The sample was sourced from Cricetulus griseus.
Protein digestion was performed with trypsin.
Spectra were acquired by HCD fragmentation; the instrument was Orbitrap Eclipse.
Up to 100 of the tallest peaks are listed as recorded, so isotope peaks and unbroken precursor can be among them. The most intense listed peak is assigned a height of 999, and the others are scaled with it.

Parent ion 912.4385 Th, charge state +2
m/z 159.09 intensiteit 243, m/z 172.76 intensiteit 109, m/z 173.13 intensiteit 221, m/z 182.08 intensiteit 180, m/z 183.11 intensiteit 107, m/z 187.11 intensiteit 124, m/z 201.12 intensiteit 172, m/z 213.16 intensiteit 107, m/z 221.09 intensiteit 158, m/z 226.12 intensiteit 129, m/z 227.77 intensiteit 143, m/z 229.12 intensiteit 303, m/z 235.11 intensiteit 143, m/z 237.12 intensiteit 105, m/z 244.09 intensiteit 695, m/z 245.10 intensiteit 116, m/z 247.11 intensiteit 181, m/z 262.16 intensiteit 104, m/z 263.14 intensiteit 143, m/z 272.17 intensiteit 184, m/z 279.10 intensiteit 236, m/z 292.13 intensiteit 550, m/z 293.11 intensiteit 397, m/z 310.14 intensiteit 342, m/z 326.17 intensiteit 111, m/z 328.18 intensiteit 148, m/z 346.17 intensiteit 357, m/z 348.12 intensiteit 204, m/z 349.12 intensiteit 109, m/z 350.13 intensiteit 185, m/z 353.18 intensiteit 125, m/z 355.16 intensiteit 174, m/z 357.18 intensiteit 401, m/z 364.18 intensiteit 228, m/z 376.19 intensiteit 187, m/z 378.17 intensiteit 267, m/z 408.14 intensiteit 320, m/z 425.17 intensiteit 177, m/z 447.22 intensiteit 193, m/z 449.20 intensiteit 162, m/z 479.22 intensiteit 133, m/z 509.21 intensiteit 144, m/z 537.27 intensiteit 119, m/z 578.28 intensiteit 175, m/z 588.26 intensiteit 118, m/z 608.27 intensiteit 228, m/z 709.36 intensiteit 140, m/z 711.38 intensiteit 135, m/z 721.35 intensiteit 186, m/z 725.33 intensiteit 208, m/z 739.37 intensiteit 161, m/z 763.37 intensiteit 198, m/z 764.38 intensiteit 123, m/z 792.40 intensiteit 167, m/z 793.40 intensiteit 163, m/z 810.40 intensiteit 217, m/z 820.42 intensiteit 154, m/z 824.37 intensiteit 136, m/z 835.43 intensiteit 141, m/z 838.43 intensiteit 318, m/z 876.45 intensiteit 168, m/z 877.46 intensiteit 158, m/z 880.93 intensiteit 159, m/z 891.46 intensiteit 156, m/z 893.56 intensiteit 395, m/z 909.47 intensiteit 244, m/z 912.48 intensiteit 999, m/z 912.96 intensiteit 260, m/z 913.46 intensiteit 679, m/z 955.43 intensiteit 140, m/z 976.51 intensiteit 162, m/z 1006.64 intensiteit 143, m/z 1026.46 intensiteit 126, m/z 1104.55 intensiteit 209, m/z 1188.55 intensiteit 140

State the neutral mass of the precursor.
1822.862 Da; that is (m/z − 1.00728) times 2.

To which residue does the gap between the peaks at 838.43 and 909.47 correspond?
A residue mass of 71.04, that of alanine (A), matches the observed gap of 71.04.

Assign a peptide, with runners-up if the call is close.
VTYVDFLAYDVLDQY 0.99

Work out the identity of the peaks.
y1 (182.08), y2 (310.14), y3 (425.17), b2 (201.12), b3 (364.18), b5 (578.28), b7 (838.43), b8 (909.47), y2-H2O (292.13), y2-NH3 (293.11), y3-NH3 (408.14), b2-H2O (183.11), b3-H2O (346.17), b7-H2O (820.42), b8-H2O (891.46), a2 (173.13), DVL internal (328.18), AYD internal (350.13), LDQ internal (357.18), DFL internal (376.19), YVD internal (378.17), AYDV internal (449.20), TYVD internal (479.22)